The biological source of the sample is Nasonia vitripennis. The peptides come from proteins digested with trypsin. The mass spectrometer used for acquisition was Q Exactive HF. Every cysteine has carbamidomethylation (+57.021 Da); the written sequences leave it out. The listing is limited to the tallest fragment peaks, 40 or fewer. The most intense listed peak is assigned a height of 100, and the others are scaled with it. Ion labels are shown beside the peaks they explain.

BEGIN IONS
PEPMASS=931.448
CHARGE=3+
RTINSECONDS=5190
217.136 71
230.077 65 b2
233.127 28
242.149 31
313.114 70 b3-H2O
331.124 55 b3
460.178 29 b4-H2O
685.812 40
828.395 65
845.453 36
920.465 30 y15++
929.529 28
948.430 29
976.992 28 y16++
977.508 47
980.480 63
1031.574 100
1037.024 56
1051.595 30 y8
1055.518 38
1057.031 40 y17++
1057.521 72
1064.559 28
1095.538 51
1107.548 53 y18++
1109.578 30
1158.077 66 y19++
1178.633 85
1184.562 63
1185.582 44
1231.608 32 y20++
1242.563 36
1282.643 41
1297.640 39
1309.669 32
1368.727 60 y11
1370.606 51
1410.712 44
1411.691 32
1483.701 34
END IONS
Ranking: {"DNTFTTCLQEDVSTEHWLNQLLK": "highly likely"}
PTMs: only the fixed ones | Molecular formula: C121H186N32O42S | Theoretical neutral mass: 2791.3123 Da | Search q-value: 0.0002 | Source protein: CCR4-NOT transcription complex subunit 9 (A0A7M7PV52) | Protein positions: 256-278 | Stretches of unproven order: D1-N2, Q9-V12, S13-E15, H16-K23
Looks chimeric with: AGIEDIEVHDYQLMFGTDIQLGLSK/3 at m/z 931.46, with b3 242.149, y10 1031.574, y11 1178.633, b11 1242.563, b13 1483.701